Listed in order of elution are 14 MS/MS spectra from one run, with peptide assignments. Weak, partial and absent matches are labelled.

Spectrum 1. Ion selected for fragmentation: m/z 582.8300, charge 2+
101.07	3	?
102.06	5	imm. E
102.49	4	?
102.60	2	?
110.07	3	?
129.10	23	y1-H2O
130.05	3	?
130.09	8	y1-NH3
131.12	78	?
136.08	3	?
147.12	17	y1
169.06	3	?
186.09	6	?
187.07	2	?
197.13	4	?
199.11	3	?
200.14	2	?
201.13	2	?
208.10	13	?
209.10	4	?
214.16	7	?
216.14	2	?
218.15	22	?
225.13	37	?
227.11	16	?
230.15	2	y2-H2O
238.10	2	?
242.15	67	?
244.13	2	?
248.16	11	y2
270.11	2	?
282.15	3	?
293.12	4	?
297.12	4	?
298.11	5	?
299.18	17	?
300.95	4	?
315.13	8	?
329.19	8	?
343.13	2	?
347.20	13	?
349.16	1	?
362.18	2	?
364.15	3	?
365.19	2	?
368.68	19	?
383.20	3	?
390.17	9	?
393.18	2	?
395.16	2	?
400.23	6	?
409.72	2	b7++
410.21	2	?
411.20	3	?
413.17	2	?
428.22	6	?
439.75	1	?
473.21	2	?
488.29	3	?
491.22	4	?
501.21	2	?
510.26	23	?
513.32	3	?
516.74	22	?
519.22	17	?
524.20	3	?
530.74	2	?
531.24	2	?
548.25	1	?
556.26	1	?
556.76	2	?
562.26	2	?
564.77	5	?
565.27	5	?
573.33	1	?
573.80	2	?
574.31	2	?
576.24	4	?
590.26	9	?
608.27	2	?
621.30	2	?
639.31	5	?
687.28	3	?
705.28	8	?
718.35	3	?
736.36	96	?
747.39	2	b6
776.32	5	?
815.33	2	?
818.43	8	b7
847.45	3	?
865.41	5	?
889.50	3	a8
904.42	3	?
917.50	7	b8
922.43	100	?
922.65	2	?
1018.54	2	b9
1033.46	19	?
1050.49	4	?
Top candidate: FRSENLAVTK (prob. 90%)
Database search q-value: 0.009

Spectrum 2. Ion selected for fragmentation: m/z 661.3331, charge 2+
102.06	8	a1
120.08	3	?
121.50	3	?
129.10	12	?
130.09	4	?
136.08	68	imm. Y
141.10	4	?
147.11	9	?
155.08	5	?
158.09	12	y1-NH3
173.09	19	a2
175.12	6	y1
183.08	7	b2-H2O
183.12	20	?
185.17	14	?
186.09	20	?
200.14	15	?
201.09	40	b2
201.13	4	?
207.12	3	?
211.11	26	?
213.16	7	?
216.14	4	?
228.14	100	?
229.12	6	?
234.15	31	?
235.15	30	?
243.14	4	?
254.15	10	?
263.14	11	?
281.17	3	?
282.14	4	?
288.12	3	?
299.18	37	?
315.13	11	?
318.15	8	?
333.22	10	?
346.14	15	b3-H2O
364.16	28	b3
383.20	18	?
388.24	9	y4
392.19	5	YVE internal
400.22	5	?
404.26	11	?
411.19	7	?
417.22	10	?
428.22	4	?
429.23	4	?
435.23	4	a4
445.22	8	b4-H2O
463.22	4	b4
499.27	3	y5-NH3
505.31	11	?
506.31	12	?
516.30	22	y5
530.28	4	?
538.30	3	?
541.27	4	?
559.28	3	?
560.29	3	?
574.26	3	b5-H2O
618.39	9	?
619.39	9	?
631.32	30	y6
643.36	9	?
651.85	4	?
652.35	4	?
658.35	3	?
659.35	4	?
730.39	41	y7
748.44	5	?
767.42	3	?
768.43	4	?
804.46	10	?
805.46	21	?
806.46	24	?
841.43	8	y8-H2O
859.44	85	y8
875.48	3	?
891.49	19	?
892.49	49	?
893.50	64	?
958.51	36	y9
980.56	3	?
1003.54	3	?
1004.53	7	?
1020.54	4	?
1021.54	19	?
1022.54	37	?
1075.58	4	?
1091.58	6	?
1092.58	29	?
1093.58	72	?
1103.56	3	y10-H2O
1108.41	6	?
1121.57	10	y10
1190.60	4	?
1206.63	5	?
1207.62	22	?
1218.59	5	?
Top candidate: EAYVEVDQGGVR (prob. 99%)
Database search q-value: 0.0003
Another precursor seems to contribute: INAESGELTAVSK, 2+, precursor 659.86. Ions: 147.11: y1 | 228.14: b2 | 234.15: y2 | 299.18: b3 | 333.22: y3 | 404.26: y4 | 428.22: b4 | 505.31: y5 | 618.39: y6 | 804.46: y8 | 891.49: y9 | 1020.54: y10 | 1091.58: y11

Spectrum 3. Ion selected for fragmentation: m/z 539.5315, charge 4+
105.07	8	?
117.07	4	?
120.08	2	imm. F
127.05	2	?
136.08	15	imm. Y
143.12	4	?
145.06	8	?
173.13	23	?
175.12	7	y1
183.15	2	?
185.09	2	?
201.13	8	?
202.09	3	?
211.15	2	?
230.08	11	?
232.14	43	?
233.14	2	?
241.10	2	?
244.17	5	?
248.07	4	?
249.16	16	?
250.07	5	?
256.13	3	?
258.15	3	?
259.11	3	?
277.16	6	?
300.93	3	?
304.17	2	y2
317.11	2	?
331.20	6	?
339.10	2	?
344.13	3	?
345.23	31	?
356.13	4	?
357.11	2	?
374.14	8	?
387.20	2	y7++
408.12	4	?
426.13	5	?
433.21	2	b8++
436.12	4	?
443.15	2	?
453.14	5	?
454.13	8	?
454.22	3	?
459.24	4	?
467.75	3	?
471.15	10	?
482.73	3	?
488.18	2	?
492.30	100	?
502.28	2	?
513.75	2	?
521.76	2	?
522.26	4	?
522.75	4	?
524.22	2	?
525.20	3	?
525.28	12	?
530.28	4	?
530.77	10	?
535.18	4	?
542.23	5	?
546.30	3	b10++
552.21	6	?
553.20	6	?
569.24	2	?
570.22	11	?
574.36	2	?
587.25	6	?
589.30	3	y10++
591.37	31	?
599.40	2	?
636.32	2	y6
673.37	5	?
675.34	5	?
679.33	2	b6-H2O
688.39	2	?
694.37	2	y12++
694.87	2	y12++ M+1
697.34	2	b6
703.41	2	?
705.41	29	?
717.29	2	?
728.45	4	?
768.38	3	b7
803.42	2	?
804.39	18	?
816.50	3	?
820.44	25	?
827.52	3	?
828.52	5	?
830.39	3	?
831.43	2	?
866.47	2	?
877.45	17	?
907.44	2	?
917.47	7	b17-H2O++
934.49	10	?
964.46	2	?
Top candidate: EARPENAPILYQHGAFGER (prob. 90%)
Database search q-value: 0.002
Another precursor seems to contribute: GSNDNVFLGR, 2+, precursor 539.78. Ions: 145.06: b2 | 232.14: y2 | 259.11: b3 | 345.23: y3 | 374.14: b4 | 488.18: b5 | 492.30: y4 | 587.25: b6 | 591.37: y5 | 705.41: y6 | 820.44: y7 | 934.49: y8

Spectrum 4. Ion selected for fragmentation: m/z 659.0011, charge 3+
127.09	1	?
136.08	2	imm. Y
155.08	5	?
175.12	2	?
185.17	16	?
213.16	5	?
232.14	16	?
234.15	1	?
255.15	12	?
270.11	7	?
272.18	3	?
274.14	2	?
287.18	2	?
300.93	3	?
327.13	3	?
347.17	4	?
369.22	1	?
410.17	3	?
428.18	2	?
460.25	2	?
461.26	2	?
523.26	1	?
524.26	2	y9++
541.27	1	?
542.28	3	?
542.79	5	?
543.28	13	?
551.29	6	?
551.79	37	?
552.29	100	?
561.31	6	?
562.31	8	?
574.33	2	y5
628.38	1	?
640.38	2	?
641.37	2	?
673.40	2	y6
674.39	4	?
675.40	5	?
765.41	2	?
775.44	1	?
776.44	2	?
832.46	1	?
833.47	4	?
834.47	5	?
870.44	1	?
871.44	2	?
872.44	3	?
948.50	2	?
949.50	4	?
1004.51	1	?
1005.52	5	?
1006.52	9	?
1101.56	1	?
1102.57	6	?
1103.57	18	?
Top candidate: VAAHTGVEYNEMVDQIAK (prob. 60%)

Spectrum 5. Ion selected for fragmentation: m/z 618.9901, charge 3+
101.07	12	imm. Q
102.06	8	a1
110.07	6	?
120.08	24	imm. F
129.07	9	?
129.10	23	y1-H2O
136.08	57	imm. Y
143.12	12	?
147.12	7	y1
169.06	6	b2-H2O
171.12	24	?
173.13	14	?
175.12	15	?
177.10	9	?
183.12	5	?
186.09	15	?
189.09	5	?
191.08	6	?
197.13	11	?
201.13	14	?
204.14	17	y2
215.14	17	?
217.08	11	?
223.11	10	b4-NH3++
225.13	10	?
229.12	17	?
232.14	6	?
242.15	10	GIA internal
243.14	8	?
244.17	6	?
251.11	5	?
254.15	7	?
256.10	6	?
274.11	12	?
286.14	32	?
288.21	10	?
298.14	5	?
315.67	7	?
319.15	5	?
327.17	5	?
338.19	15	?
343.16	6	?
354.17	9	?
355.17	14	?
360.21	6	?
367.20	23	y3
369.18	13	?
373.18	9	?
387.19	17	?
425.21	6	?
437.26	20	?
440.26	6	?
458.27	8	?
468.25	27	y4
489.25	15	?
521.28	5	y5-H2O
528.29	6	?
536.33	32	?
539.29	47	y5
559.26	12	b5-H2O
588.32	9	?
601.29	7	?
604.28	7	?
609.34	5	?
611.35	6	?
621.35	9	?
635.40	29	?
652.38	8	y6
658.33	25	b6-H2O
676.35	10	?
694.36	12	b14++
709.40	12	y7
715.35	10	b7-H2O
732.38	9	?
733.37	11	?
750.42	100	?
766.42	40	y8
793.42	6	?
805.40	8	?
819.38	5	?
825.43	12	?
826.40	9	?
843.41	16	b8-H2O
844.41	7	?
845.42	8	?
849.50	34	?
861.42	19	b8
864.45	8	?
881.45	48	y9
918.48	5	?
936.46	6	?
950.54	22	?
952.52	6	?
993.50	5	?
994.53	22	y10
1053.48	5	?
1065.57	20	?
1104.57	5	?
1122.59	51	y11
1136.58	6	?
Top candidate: EGFKDVGQLDGGIATYGK (prob. 99%)
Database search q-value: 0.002
Another precursor seems to contribute: IGDTVDVVVYR, 2+, precursor 618.34. Ions: 171.12: b2 | 175.12: y1 | 286.14: b3 | 338.19: y2 | 387.19: b4 | 437.26: y3 | 536.33: y4 | 601.29: b6 | 635.40: y5 | 750.42: y6 | 849.50: y7 | 950.54: y8 | 1065.57: y9

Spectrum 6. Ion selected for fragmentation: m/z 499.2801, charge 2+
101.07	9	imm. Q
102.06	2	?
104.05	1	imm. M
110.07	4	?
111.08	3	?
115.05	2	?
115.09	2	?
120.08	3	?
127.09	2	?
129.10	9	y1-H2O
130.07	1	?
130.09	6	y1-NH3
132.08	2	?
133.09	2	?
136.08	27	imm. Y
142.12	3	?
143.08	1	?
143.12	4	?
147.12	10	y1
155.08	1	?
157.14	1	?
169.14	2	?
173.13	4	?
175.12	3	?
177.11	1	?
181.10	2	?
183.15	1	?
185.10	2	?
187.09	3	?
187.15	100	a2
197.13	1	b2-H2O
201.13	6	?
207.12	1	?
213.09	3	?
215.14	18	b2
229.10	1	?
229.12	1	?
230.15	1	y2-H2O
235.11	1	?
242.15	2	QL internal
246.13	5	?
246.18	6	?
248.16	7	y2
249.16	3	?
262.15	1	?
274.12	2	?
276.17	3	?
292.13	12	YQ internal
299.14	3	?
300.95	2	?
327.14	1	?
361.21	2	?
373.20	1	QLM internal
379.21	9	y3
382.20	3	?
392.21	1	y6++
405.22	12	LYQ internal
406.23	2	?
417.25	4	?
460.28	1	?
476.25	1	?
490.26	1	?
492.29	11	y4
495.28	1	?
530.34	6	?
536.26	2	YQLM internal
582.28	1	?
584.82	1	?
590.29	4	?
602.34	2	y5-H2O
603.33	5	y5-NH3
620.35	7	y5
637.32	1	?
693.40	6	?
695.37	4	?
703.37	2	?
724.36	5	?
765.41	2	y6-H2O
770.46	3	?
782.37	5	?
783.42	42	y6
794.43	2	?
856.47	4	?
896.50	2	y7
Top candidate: TLYQLMTK (prob. 99%)
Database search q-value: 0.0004
Another precursor seems to contribute: IMHIAEVLNNDVK, 3+, precursor 499.28. Ions: 246.18: y2 | 361.21: y3 | 382.20: b3 | 495.28: b4 | 695.37: b6 | 794.43: b7

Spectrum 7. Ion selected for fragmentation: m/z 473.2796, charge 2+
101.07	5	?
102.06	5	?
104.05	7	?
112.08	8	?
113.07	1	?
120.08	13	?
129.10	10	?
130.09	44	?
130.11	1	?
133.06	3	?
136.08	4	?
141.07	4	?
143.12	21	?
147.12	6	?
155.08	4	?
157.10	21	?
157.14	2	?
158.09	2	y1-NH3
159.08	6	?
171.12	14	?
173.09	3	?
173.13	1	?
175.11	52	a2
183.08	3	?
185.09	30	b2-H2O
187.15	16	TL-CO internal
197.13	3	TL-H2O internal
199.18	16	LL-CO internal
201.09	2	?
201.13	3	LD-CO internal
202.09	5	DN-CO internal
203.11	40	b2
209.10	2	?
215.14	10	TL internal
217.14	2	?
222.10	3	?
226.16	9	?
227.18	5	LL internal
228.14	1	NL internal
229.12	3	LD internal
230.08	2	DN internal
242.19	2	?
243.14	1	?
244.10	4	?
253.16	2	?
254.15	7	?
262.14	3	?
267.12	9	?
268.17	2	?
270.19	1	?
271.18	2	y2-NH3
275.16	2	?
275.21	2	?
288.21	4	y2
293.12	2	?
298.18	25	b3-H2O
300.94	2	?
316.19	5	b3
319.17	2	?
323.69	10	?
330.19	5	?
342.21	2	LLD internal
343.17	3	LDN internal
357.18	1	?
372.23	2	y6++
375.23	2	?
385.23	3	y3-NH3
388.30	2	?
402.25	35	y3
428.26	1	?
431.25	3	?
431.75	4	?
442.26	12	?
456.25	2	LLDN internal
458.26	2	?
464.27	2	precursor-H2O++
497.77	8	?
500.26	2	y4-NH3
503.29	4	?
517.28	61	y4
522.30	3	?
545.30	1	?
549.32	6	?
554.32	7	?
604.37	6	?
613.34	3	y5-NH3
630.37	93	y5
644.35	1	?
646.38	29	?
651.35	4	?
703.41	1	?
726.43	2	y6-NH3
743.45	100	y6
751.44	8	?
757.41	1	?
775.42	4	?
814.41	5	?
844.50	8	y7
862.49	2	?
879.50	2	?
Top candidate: TTLLDNLR (prob. 99%)
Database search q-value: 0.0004
Another precursor seems to contribute: EAIIDQFSELKK, 3+, precursor 474.27. Ions: 147.12: y1 | 201.09: b2 | 275.21: y2 | 388.30: y3 | 604.37: y5 | 751.44: y6 | 879.50: y7

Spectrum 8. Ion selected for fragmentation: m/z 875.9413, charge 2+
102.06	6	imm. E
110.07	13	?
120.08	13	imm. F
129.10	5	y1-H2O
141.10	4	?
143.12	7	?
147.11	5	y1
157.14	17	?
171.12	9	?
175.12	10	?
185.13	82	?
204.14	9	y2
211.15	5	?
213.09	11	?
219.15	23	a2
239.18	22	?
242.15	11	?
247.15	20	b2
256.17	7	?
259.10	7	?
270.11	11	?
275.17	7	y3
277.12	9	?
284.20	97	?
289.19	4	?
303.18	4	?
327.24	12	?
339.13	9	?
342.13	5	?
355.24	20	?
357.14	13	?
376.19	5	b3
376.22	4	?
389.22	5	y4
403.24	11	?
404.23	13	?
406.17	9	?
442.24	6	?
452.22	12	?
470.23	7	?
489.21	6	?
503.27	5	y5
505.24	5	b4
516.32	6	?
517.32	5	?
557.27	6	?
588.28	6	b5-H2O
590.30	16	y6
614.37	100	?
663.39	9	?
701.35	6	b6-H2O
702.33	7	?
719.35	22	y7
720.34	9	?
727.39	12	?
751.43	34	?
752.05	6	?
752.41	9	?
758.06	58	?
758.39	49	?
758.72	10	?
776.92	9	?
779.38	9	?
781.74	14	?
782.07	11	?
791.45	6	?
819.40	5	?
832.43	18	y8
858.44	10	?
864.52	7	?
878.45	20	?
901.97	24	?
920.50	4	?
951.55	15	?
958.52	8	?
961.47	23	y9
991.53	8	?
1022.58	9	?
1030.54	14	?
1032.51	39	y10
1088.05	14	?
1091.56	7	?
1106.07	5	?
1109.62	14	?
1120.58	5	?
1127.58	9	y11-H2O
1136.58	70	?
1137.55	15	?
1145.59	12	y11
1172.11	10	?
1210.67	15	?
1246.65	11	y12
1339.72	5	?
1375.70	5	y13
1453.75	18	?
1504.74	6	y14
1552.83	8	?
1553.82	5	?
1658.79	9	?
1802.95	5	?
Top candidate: VFEETLAEIESNNAGK (prob. 99%)
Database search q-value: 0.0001

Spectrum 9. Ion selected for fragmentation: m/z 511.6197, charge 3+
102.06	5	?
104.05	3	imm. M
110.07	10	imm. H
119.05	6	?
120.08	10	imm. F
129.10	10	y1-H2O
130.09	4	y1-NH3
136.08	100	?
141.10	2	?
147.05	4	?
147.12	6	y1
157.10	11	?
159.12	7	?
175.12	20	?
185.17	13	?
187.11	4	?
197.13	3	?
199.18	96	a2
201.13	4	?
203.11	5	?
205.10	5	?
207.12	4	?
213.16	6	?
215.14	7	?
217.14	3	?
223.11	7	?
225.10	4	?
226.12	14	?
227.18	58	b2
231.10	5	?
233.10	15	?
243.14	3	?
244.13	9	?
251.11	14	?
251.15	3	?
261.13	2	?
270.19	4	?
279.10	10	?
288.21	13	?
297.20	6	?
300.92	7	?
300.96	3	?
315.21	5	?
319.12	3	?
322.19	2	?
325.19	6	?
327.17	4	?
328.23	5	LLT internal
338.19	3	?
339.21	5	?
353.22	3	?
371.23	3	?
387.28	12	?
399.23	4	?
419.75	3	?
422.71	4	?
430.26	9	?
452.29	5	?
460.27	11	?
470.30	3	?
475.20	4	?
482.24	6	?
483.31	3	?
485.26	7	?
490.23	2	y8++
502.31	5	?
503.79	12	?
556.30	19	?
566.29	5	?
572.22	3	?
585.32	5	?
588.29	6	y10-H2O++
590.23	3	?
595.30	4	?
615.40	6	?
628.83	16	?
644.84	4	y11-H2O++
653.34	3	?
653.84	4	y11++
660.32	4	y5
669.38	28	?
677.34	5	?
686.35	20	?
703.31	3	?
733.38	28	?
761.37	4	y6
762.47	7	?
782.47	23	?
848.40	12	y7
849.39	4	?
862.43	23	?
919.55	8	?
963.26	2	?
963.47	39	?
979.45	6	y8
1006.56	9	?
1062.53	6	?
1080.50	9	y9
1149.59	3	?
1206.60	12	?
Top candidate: ILLLTMSTFDNHK (prob. 99%)
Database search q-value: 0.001
Another precursor seems to contribute: YDSYSHLLAYFR, 3+, precursor 512.26. Ions: 175.12: y1 | 279.10: b2 | 322.19: y2 | 485.26: y3 | 556.30: y4 | 669.38: y5 | 782.47: y6 | 1006.56: y8

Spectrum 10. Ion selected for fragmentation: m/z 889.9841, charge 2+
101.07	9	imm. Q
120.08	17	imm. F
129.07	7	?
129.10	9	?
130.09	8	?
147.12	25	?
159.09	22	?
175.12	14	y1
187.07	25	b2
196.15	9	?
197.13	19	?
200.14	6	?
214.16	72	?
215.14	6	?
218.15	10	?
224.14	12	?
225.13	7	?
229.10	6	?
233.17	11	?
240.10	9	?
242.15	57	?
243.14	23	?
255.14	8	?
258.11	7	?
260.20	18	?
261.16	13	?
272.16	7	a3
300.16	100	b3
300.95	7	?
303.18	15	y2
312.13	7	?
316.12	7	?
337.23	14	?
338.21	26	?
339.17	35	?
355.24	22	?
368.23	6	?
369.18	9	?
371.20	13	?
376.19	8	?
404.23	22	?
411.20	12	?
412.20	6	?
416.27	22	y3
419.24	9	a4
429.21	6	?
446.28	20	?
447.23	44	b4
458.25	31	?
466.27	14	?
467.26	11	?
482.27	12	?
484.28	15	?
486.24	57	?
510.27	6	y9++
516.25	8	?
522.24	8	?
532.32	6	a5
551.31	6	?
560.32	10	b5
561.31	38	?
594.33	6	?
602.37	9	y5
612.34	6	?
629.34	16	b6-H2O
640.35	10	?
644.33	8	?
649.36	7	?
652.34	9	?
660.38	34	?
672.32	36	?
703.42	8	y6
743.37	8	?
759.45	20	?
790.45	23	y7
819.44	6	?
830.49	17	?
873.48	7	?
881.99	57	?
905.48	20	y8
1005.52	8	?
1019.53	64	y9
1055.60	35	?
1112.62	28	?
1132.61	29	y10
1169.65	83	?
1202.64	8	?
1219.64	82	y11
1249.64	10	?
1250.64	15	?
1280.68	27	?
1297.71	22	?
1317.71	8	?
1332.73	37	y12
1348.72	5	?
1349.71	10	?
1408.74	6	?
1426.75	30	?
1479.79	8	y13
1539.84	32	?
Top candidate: DALFLSINDSTSVIQR (prob. 99%)
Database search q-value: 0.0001

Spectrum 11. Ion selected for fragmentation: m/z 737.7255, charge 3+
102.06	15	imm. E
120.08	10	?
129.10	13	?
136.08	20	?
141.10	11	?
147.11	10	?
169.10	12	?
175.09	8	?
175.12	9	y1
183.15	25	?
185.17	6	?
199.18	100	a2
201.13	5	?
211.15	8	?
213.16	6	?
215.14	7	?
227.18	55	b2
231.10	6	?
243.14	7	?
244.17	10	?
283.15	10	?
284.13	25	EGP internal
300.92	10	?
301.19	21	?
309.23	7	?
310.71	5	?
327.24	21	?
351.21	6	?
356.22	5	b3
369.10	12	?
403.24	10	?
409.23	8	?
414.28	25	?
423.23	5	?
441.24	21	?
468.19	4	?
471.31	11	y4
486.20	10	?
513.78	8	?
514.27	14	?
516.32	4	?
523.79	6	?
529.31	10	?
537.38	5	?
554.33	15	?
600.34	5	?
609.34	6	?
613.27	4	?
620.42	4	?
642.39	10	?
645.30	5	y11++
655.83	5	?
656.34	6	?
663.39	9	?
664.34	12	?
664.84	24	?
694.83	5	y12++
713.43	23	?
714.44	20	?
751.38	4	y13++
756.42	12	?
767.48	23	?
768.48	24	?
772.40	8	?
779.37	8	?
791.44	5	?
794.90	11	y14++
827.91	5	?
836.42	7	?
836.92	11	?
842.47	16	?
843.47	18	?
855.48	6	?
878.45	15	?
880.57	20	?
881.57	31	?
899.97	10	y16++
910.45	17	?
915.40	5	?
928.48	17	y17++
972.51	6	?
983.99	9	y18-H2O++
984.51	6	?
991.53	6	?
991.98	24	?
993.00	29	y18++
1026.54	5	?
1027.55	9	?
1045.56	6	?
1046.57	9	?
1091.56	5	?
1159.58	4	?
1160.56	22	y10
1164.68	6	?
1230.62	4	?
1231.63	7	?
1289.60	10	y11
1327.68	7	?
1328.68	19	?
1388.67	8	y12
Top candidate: LLEGPISLVEGMENEEPAKR (prob. 90%)
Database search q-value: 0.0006

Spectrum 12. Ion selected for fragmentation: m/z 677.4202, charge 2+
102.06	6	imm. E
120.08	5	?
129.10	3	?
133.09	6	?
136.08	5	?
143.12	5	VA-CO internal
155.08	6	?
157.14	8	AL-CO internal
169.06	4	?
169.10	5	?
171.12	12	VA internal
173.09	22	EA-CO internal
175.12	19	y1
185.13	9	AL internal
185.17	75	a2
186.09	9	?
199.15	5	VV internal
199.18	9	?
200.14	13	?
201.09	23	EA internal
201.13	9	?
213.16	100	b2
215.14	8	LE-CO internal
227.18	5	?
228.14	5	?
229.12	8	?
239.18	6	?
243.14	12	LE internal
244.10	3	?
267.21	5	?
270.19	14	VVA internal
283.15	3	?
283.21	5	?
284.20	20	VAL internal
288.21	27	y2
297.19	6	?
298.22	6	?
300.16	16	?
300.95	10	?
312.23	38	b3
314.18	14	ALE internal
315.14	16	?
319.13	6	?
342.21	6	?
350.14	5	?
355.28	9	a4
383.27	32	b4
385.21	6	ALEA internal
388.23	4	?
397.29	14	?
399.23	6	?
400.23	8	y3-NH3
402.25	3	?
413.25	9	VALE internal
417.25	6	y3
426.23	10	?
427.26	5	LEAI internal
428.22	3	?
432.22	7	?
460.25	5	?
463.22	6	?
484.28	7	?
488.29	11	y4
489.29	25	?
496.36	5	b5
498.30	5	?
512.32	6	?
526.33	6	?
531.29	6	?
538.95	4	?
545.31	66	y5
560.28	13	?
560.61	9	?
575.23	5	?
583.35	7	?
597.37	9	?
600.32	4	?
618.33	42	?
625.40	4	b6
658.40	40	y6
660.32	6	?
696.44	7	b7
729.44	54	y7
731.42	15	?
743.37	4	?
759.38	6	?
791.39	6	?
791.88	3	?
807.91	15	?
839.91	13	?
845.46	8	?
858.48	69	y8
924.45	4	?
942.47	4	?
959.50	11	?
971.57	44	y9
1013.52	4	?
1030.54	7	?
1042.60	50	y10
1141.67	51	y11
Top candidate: IVVALEAIGAEIR (prob. 99%)
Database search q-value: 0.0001

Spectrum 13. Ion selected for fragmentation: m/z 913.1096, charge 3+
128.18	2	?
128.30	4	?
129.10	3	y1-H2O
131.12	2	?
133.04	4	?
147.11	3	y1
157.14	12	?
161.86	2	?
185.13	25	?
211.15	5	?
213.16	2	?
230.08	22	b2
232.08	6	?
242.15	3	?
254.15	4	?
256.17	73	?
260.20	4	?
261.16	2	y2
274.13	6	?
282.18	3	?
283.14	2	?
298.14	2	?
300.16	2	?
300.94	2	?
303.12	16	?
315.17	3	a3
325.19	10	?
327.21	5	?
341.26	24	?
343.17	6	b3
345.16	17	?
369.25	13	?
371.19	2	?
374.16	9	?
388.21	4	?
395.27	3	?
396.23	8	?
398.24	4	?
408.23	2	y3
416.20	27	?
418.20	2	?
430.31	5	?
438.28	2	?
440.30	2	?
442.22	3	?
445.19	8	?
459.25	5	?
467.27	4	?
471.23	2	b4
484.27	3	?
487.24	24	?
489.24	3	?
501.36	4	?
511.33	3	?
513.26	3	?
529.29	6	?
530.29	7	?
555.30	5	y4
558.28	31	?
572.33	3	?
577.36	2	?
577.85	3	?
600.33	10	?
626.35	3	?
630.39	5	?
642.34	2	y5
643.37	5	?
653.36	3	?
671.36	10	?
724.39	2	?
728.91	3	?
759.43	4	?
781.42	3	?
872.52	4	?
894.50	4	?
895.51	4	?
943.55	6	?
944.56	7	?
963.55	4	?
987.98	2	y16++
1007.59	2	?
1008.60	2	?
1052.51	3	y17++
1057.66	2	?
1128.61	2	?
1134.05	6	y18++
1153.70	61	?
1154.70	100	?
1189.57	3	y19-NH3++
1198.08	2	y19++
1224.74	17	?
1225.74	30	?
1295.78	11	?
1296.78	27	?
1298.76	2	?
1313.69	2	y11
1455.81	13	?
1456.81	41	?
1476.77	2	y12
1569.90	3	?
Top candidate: DNIQYETSFYYTIDKDVSFFNK (prob. 90%)
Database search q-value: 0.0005

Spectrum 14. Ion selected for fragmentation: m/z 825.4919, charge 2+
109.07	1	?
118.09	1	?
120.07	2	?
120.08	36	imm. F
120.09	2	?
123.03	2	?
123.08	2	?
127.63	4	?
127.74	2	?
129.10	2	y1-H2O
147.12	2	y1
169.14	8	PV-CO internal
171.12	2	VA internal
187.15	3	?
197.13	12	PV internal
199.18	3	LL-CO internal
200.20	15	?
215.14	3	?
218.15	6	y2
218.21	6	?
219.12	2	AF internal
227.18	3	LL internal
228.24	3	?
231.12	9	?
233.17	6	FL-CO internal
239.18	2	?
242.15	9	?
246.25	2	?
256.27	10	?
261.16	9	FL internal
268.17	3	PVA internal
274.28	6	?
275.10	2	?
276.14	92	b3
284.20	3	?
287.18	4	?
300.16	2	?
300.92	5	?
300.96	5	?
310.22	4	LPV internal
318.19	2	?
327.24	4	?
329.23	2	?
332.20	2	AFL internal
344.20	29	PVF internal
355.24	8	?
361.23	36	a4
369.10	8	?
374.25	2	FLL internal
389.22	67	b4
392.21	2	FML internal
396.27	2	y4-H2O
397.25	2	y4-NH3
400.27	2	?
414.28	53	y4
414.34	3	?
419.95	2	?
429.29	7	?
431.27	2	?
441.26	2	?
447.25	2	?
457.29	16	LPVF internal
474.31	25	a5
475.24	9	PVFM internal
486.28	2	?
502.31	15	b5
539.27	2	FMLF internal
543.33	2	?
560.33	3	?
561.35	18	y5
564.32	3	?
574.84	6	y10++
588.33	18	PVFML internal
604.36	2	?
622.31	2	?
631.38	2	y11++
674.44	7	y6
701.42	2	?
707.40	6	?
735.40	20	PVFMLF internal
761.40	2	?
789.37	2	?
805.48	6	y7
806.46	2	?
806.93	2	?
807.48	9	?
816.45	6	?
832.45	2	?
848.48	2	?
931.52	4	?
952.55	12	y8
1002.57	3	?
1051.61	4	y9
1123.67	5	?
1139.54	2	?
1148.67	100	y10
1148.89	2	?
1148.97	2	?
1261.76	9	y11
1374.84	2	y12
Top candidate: GAFLLPVFMLFPVAK (prob. 99%)
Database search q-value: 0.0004

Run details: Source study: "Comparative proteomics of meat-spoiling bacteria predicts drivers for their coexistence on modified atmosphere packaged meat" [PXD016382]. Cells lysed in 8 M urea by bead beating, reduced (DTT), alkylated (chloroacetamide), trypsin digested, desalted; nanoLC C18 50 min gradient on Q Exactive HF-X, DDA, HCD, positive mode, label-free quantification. The sample: material: bacterial cells; medium: meat simulation medium; time: exponential growth phase. Peptides were produced with trypsin as the protease. The spectra come from Q Exactive HF-X, and fragmentation was by HCD.